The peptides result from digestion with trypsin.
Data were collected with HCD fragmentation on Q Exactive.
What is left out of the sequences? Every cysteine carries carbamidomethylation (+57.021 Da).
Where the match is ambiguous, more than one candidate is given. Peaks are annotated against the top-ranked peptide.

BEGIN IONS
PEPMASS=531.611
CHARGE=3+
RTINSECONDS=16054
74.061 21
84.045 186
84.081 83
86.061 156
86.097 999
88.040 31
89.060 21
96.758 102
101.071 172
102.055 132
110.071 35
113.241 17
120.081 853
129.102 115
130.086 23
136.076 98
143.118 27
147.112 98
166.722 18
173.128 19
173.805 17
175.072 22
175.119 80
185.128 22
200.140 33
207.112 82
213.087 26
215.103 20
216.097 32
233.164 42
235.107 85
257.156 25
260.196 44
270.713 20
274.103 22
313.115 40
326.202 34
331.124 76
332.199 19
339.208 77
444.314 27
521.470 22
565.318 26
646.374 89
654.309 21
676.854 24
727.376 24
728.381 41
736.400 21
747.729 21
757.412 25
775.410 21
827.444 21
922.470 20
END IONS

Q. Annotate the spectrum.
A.
147.11 y1
74.06 y1(2+)
260.20 y2
444.31 y4
646.37 y6
775.41 y7
922.47 y8
331.12 b3
129.10 y1-18
130.09 y1-17
757.41 y7-18
313.12 b3-18
654.31 b6-17
88.04 a1
175.07 a2
185.13 int(AI)
216.10 int(SQ)
274.10 int(SDA)
84.05 imm(E-18)
84.08 imm(K-17)
86.10 imm(L/I)
101.07 imm(Q)
102.06 imm(E)
120.08 imm(F)

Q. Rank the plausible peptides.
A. {"DSQVQLFESDAILK": "very high"}

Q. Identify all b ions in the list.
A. b3.

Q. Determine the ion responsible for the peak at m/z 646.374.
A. You are looking at y6 at m/z 646.374, which corresponds to the last 6 residues (SDAILK), charge 1+.